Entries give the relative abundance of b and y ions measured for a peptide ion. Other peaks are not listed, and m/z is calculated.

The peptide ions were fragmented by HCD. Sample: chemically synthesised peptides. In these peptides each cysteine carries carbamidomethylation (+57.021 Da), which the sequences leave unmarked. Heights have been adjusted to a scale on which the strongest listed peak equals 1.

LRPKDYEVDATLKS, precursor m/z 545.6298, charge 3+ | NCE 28
mz:106.0499, int:0.19, ann:y_1+
mz:234.1448, int:0.73, ann:y_2+
mz:270.1924, int:0.74, ann:b_2+
mz:305.6872, int:0.18, ann:b_5++
mz:347.2289, int:0.16, ann:y_3+
mz:367.2082, int:0.05, ann:y_7++
mz:387.2189, int:0.32, ann:b_6++
mz:448.2766, int:0.21, ann:y_4+
mz:451.7402, int:0.58, ann:b_7++
mz:495.3402, int:0.19, ann:b_4+
mz:501.2744, int:0.68, ann:b_8++
mz:513.2611, int:0.08, ann:y_9++
mz:519.3137, int:0.36, ann:y_5+
mz:558.7878, int:0.68, ann:b_9++
mz:594.3064, int:0.39, ann:b_10++
mz:610.3671, int:0.29, ann:b_5+
mz:634.3406, int:0.82, ann:y_6+
mz:644.8303, int:1.00, ann:b_11++
mz:683.3484, int:0.14, ann:y_12++
mz:701.3723, int:0.70, ann:b_12++
mz:733.4091, int:0.52, ann:y_7+
mz:765.4197, int:0.06, ann:b_13++
mz:773.4304, int:0.09, ann:b_6+
mz:862.4517, int:0.17, ann:y_8+
mz:902.4730, int:0.23, ann:b_7+
mz:1001.5414, int:0.09, ann:b_8+
mz:1025.5150, int:0.04, ann:y_9+
mz:1116.5684, int:0.04, ann:b_9+
mz:1288.6532, int:0.08, ann:b_11+

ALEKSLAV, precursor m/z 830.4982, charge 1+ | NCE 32
mz:185.1284, int:0.59, ann:b_2+
mz:189.1234, int:0.04, ann:y_2+
mz:314.1711, int:0.34, ann:b_3+
mz:389.2395, int:0.02, ann:y_4+
mz:442.2660, int:0.44, ann:b_4+
mz:517.3344, int:0.42, ann:y_5+
mz:529.2980, int:1.00, ann:b_5+
mz:642.3821, int:0.60, ann:b_6+
mz:646.3770, int:0.15, ann:y_6+
mz:713.4192, int:0.53, ann:b_7+
mz:759.4611, int:0.02, ann:y_7+

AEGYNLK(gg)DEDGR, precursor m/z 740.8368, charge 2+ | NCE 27
mz:175.1190, int:0.07, ann:y_1+
mz:201.0870, int:0.24, ann:b_2+
mz:232.1404, int:0.51, ann:y_2+
mz:258.1085, int:0.30, ann:b_3+
mz:347.1674, int:0.12, ann:y_3+
mz:421.1718, int:0.12, ann:b_4+
mz:473.7331, int:0.08, ann:y_7++
mz:476.2100, int:0.24, ann:y_4+
mz:530.7545, int:0.26, ann:y_8++
mz:535.2147, int:0.10, ann:b_5+
mz:591.2369, int:0.81, ann:y_5+
mz:612.2862, int:0.18, ann:y_9++
mz:640.7969, int:0.83, ann:y_10++
mz:648.2988, int:0.19, ann:b_6+
mz:705.3182, int:0.17, ann:y_11++
mz:833.3748, int:1.00, ann:y_6+
mz:890.4366, int:0.17, ann:b_7+
mz:946.4589, int:0.63, ann:y_7+
mz:1005.4636, int:0.12, ann:b_8+
mz:1060.5018, int:0.88, ann:y_8+
mz:1223.5651, int:0.05, ann:y_9+
mz:1249.5331, int:0.13, ann:b_10+
mz:1280.5865, int:0.41, ann:y_10+